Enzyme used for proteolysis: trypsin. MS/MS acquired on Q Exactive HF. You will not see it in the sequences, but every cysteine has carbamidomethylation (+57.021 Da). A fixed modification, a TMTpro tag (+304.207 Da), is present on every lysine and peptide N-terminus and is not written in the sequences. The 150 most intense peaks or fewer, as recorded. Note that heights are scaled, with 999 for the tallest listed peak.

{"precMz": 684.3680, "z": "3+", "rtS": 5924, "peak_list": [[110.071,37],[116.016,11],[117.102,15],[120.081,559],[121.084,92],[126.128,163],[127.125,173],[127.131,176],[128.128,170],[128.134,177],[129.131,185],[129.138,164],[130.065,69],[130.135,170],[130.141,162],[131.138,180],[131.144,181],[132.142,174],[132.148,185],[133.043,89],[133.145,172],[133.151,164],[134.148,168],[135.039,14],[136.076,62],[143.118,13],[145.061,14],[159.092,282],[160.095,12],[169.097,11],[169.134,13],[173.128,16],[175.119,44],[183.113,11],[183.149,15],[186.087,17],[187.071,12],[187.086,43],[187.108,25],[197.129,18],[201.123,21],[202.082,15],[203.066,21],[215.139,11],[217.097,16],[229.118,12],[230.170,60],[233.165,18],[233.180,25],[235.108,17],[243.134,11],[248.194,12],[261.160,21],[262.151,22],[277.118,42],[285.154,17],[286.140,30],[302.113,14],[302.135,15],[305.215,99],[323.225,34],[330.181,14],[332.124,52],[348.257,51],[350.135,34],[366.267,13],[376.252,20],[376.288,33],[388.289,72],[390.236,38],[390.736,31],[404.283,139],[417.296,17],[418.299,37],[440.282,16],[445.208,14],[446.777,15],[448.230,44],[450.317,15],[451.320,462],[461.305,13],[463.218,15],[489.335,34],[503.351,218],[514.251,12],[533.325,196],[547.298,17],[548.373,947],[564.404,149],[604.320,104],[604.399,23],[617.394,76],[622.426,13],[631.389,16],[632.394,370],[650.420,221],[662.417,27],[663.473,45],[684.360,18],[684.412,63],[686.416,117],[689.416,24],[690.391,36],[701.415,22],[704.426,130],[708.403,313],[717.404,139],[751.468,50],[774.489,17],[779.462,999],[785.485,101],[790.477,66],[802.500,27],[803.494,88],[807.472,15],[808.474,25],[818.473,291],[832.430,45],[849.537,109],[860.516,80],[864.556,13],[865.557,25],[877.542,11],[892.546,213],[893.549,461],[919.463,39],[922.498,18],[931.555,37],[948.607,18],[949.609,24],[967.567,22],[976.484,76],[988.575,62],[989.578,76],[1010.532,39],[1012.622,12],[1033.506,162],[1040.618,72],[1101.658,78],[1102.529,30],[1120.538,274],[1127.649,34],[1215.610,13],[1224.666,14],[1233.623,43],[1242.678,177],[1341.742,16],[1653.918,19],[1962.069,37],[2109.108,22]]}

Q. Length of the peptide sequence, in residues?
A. It has 16 residues.

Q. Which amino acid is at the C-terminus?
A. The residue is arginine (R).

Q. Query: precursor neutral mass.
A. Taking the proton mass 1.00728 off the m/z and then multiplying by 3 gives 2050.082 Da.

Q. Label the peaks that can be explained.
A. y1 +R (175.119) | y2 +S (262.151) | y3 +W (448.230) | y4 +V (547.298) | y5 +G (604.320) | y6 +L (717.404) | y7 +D (832.430) | y8 +S (919.463) | y9 +G (976.484) | y10 +G (1033.506) | y11 +S (1120.538) | y12 +L (1233.623) | b1 +L (418.299) | b2 +D (533.325) | b3 +V (632.394) | b4 +W (818.473) | b5 +L (931.555) | y11-H2O (1102.529) | y12-H2O (1215.610) | a3 (604.399) | a4 (790.477) | int. SGG (202.082) | int. DLG (286.140) | imm. W (159.092) | intact tag (305.215) | tag reporter (126.128) | tag reporter (127.125) | tag reporter (127.131) | tag reporter (128.128) | tag reporter (128.134) | tag reporter (129.131) | tag reporter (129.138) | tag reporter (130.135) | tag reporter (130.141) | tag reporter (131.138) | tag reporter (131.144) | tag reporter (132.142) | tag reporter (132.148) | tag reporter (133.145) | tag reporter (133.151) | tag reporter (134.148) | imm. W isotope (160.095)

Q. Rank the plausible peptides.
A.
#1 LDVWLSGGSDLGVWSR [99%]
Probable co-eluting peptide: ALQSVGQIVGEVLK [z=3] - y1 (451.320) | b2 (489.335) | y2 (564.404) | b3 (617.394) | y3 (663.473) | b4 (704.426) | b5 (803.494) | y5 (849.537) | b6 (860.516) | y6 (948.607) | b7 (988.575) | b8 (1101.658)